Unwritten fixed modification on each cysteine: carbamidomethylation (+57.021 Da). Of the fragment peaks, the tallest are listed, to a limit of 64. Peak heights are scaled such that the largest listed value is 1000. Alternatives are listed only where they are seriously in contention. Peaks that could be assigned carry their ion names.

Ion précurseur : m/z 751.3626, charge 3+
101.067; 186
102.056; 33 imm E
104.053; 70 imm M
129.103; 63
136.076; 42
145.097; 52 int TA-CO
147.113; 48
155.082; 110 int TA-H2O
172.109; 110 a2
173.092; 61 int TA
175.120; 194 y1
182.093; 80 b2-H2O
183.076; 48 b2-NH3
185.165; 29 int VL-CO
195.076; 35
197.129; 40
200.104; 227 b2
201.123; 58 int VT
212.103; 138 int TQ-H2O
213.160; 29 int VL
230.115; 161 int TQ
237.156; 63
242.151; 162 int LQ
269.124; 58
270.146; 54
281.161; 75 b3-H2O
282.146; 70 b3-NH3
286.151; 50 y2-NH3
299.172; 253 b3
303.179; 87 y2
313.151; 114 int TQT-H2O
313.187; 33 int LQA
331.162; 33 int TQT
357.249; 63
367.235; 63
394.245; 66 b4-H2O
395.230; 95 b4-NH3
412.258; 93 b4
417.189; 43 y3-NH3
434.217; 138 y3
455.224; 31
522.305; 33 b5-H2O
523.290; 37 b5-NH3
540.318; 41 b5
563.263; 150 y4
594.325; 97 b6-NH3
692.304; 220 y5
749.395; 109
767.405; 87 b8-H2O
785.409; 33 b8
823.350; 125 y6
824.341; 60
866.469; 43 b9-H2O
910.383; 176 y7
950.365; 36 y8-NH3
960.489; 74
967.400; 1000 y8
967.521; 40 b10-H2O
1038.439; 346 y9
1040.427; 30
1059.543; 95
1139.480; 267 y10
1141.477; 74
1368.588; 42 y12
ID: QAVLQASSVTQTAGSMEQ(+0.98)MQR
Chance of being right: 99%
Competing matches: n/a
Modifications: deamidation on Q18 | Chemical formula: C90H154N28O35S2 | Calculated mass: 2251.0573 Da | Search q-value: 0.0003 | Order not fixed by the main ion series: Q1-A2, A6-S8, T10-Q11

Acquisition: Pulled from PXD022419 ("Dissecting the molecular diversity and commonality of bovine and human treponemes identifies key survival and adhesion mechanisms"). Conditions of this sample: material: cell pellet. For digestion, trypsin was used. These spectra were measured on Q Exactive.